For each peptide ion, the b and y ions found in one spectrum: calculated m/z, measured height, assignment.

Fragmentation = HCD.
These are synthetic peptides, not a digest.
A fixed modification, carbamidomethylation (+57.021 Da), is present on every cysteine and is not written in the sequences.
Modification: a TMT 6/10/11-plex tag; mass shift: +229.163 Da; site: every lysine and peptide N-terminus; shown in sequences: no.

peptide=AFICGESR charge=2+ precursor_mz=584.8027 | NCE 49
[175.119, 66.0] "y1"; [262.151, 97.0] "y2"; [301.207, 97.0] "b1"; [391.194, 2.0] "y3"; [448.215, 9.0] "y4"; [448.276, 100.0] "b2";
[561.360, 25.0] "b3"; [608.246, 8.0] "y5"; [721.390, 8.0] "b4"; [778.412, 7.0] "b5"; [868.398, 4.0] "y7"; [907.455, 1.0] "b6"

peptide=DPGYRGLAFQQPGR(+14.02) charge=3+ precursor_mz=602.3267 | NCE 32
[172.108, 7.0] "y3++"; [189.135, 10.0] "y1"; [343.209, 7.0] "y3"; [345.197, 100.0] "b1"; [373.701, 1.0] "y6++"; [409.722, 5.0] "b5++";
[471.267, 3.0] "y4"; [499.271, 3.0] "b3"; [530.293, 3.0] "b8++"; [572.323, 2.0] "y10++"; [599.326, 5.0] "y5"; [603.827, 5.0] "b9++";
[662.335, 2.0] "b4"; [667.856, 4.0] "b10++"; [730.891, 94.0] "y13++"; [731.886, 83.0] "b11++"; [746.394, 5.0] "y6"; [780.412, 2.0] "b12++";
[808.923, 4.0] "b13++"; [817.432, 5.0] "y7"; [818.436, 6.0] "b5"; [987.537, 4.0] "y9"; [988.541, 4.0] "b7"

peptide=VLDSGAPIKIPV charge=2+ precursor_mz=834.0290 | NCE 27
[215.139, 3.0] "y2"; [329.239, 6.0] "b1"; [442.323, 4.0] "b2"; [557.350, 13.0] "b3"; [644.382, 2.0] "b4"; [669.913, 2.0] "y11++";
[670.421, 21.0] "b9++"; [685.481, 2.0] "y4"; [701.403, 1.0] "b5"; [726.963, 100.0] "b10++"; [772.440, 8.0] "b6"; [775.490, 2.0] "b11++";
[895.618, 6.0] "y6"; [1023.676, 1.0] "y8"; [1110.708, 5.0] "y9"; [1225.735, 1.0] "y10"; [1338.819, 2.0] "y11"; [1339.835, 1.0] "b9"

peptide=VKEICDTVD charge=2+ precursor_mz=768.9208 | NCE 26
[329.239, 3.0] "b1"; [464.815, 3.0] "b4++"; [544.831, 5.0] "b5++"; [602.344, 68.0] "b6++"; [652.868, 45.0] "b7++"; [686.497, 2.0] "b2";
[702.402, 100.0] "b8++"; [815.539, 2.0] "b3"; [928.623, 2.0] "b4"; [1208.603, 3.0] "y8"

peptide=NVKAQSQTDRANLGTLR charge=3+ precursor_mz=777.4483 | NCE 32
[175.119, 46.0] "y1"; [288.203, 5.0] "y2"; [344.213, 9.0] "b1"; [400.773, 3.0] "b3++"; [436.292, 4.0] "b4++"; [443.282, 5.0] "b2";
[450.772, 100.0] "y8++"; [500.321, 6.0] "b5++"; [508.286, 3.0] "y9++"; [543.837, 3.0] "b6++"; [559.356, 3.0] "y5"; [607.867, 5.0] "b7++";
[658.390, 4.0] "b8++"; [673.399, 3.0] "y6"; [715.904, 17.0] "b9++"; [730.384, 3.0] "y13++"; [744.436, 10.0] "y7"; [765.903, 5.0] "y14++";
[793.954, 11.0] "b10++"; [800.539, 4.0] "b3"; [886.494, 5.0] "b12++"; [900.537, 4.0] "y8"; [944.532, 7.0] "y15++"; [994.066, 8.0] "y16++";
[1022.071, 18.0] "b15++"; [1078.613, 39.0] "b16++"; [1430.800, 10.0] "b9"

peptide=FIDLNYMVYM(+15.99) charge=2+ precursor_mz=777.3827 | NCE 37
[166.053, 43.0] "y1"; [329.117, 37.0] "y2"; [377.239, 8.0] "b1"; [490.323, 7.0] "b2"; [605.350, 36.0] "b3"; [718.434, 21.0] "b4";
[832.477, 100.0] "b5"; [995.540, 68.0] "b6"; [1126.580, 34.0] "b7"; [1225.649, 7.0] "b8"